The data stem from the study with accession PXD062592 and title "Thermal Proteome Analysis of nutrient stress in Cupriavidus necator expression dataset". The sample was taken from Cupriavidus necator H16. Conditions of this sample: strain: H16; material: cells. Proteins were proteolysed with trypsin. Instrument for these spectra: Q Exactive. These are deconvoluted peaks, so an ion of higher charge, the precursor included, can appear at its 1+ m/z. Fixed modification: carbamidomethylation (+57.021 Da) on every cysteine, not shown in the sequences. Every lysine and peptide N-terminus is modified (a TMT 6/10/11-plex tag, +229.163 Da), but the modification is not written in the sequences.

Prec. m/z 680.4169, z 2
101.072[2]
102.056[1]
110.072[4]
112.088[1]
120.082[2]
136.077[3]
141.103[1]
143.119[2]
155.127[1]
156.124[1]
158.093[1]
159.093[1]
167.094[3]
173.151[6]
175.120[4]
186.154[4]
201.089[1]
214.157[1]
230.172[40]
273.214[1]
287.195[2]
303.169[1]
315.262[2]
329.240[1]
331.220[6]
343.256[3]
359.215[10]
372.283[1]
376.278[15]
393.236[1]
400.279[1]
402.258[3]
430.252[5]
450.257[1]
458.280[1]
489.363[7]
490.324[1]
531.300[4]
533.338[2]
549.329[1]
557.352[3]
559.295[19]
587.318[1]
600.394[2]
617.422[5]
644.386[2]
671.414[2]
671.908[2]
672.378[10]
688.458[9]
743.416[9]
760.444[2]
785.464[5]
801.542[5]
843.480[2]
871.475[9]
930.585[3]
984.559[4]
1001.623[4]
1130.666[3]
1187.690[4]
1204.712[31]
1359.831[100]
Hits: {"EAEIAQLK": 0.99}
Modified residues: only the fixed ones
Molecular formula: C55[13C]8H108N12[15N]2O18
Theoretical neutral mass: 1358.8175 Da
Precursor mass error: +1.3 ppm
Intensity explained: 72%
Bonds covered: 7 of 7
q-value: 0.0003
Protein: ATP-dependent Clp protease ATP-binding subunit (clpC2, Q0K1F3)
Protein positions: 504-511
Species: Cupriavidus necator
Order taken from the database: none
Assigned peaks: 101.072: imm Q, 102.056: imm E, 230.172: intact tag, 331.220: a1, 359.215: b1, 376.278: y1, 402.258: a2, 430.252: b2, 489.363: y2, 531.300: a3, 559.295: b3, 600.394: y3-NH3, 617.422: y3, 644.386: a4, 671.414: p-H2O^2, 671.908: p-NH3^2, 672.378: b4, 688.458: y4, 743.416: b5, 801.542: y5, 843.480: a6, 871.475: b6, 930.585: y6, 984.559: b7, 1001.623: y7, 1359.831: p